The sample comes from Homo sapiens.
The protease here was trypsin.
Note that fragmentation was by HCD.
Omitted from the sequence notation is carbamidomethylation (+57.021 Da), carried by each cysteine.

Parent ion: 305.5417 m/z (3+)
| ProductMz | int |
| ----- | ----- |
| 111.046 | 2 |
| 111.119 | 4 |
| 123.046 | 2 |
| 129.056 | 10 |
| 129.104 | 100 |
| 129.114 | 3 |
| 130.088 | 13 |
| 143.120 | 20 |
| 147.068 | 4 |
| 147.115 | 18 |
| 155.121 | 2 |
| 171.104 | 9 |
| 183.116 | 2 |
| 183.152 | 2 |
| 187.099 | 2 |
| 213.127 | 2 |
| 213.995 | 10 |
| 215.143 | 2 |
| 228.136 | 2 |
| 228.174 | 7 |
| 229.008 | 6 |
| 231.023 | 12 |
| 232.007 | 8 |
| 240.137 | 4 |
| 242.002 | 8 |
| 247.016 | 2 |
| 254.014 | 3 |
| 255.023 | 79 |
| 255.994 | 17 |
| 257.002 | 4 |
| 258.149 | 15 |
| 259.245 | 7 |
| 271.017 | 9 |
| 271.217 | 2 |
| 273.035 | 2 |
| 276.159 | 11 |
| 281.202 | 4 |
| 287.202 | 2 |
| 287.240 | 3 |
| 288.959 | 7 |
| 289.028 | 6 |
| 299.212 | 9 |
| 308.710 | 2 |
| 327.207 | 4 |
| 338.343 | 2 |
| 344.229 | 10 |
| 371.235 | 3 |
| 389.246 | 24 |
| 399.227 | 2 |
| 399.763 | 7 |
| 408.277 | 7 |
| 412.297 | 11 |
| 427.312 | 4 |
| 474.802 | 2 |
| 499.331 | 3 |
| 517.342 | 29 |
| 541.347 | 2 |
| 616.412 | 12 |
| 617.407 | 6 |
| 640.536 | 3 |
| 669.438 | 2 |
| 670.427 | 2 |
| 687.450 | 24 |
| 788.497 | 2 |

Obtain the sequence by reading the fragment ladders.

With m/z 305.5417 and charge 3+, the precursor has a neutral mass of 913.603 Da.

The y series goes from the C-terminus, and its starting value is water plus a proton (19.018):
y1 147.115: +128.097 = K
y2 276.159: +129.044 = E
y3 389.246: +113.087 = L/I
y4 517.342: +128.096 = K
y5 616.412: +99.070 = V
y6 687.450: +71.038 = A
Whole peptide (MH+) minus the last y ion: 227.16 = a gap that could be K + V

The b-ion series, read from the N-terminus, with a start of 1.007 (one proton):
b2 228.174: +227.167 = a gap that could be K + V
b3 299.212: +71.038 = A

What the steps support is [227.167]AVKLEK; they leave the rest open. Read L as L or I.

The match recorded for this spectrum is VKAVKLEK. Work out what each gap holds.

- VK: calculated 227.163, observed 227.167
Its calculated mass is 913.596 Da, and the precursor gives 913.603.

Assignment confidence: confident
Fragment annotation: y1-H2O at 129.104, y1-NH3 at 130.088, y1 at 147.115, b2 at 228.174, y2-H2O at 258.149, a3 at 271.217, y2 at 276.159, b3-H2O at 281.202, b3 at 299.212, y5++ at 308.710, y6++ at 344.229, y3-H2O at 371.235, y3 at 389.246, y7-NH3++ at 399.763, y7++ at 408.277, internal AVKL at 412.297, internal KAVK at 427.312, y4-H2O at 499.331, y4 at 517.342, y5 at 616.412, y6-H2O at 669.438, y6-NH3 at 670.427, y6 at 687.450